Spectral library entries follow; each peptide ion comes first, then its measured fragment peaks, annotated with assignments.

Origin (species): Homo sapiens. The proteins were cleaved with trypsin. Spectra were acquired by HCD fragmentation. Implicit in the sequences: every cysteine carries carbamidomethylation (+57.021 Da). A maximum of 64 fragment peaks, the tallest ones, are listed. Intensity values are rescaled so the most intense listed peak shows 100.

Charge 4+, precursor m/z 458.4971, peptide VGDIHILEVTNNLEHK
102.055=6 (Imm-E)
110.072=46 (Imm-H)
129.102=16 (a2)
130.086=6 (y1-NH3)
147.113=7 (y1)
157.097=15 (b2)
173.128=5 (int(VT-CO))
183.113=5 (int(VT-H2O))
201.123=20 (int(VT))
216.097=5 (int(TN))
223.155=6 (int(IH-CO))
227.176=7 (int(IL))
239.095=5
243.134=7 (int(LE))
251.150=22 (int(IH))
266.161=8 (y2-H2O)
284.171=36 (y2)
311.189=5
369.182=4 (y6-NH3++)
377.697=8 (y6++)
389.707=6
395.203=30 (y3-H2O)
413.214=28 (y3)
419.705=15 (y7-NH3++)
423.198=24 (int(GDIH))
425.243=15
428.218=20 (y7++)
439.241=6 (b8++)
439.843=14
469.240=6 (y8-NH3++)
482.926=4 (y12+++)
508.288=8 (y4-H2O)
514.948=6
520.623=17 (y13+++)
522.267=15 (b5)
526.297=26 (y4)
536.282=38
542.275=7 (y9++)
572.631=24
577.972=53 (y15+++)
598.815=6 (y10++)
616.379=5
623.315=5 (y5-NH3)
640.341=36 (y5)
649.365=24
655.358=13 (y11++)
691.316=4
720.331=5
721.384=6
723.886=8 (y12++)
737.355=26 (y6-NH3)
754.384=54 (y6)
763.475=15
778.409=100
820.454=5
838.405=28 (y7-NH3)
855.432=54 (y7)
877.477=81 (b8)
954.498=16 (y8)
960.511=8
978.526=6
1086.074=5
1206.609=5
1798.877=5
Posterior probability: 99%

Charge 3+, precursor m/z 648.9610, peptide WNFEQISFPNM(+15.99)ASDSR
120.082=100 (Imm-F)
129.103=53
136.076=11
147.113=9
159.092=28 (Imm-W)
173.129=8
175.120=23 (y1)
183.151=6
197.129=23
199.181=7
207.112=11
212.103=10
215.140=28
217.084=8
253.153=7
262.124=10
262.152=83 (y2)
284.106=11 (b2-NH3)
301.131=23 (b2)
330.169=7
372.161=66
377.185=6
398.182=10
405.177=10 (int(FEQ))
415.194=12 (y8-CH4SO++)
447.195=85 (y8++)
462.232=12
464.212=8 (y4)
496.243=10
517.225=6
519.224=7 (int(NFEQ))
521.228=13
529.349=13
535.249=40 (y5)
545.777=40
588.254=7
618.290=7 (y6-CH4SO)
642.437=9
656.846=13
682.287=23 (y6)
685.358=28
705.306=9 (b5)
708.349=25
731.363=7
732.340=22
764.886=8
770.489=12
782.356=9
795.357=90
796.343=31
806.411=7
812.455=8
829.381=60 (y8-CH4SO)
838.418=25
868.396=12
887.404=10 (b7-H2O)
893.382=68 (y8)
923.449=20
941.610=8
943.550=7
967.472=9
1055.615=11
1127.490=8 (y10)
1434.478=7
Posterior probability: 99%

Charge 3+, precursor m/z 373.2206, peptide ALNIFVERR
111.044=4
112.087=2 (Imm-R-NH3)
120.081=6 (Imm-F)
129.055=5
155.118=2
157.133=76 (a2)
175.119=18 (y1)
176.038=2
183.113=4
185.128=18 (b2)
200.139=24 (int(LN-CO))
210.026=1
219.149=2 (int(FV-CO))
228.134=9 (int(LN))
233.165=2 (int(IF-CO))
247.144=2 (int(FV))
250.988=3
261.160=2 (int(IF))
267.999=2
268.997=3
270.975=3
285.009=14
287.007=35
299.172=2 (b3)
313.042=2
313.209=5 (y2-H2O)
314.035=3
331.220=21 (y2)
353.703=6 (y5++)
355.070=37
357.068=100
375.077=1
375.202=7 (int(NIF))
376.187=2 (int(FVE))
403.229=3
410.245=7 (y6++)
443.238=3 (y3-NH3)
455.272=4
458.754=6 (y7-NH3++)
467.267=75 (y7++)
472.750=2
474.270=3 (int(NIFV))
523.809=10 (y8++)
529.293=2
542.303=4
550.298=3
559.329=3 (b5)
568.356=1
603.312=3
646.367=3
689.372=10 (y5-NH3)
706.401=7 (y5)
759.412=3
777.427=2
Posterior probability: 99%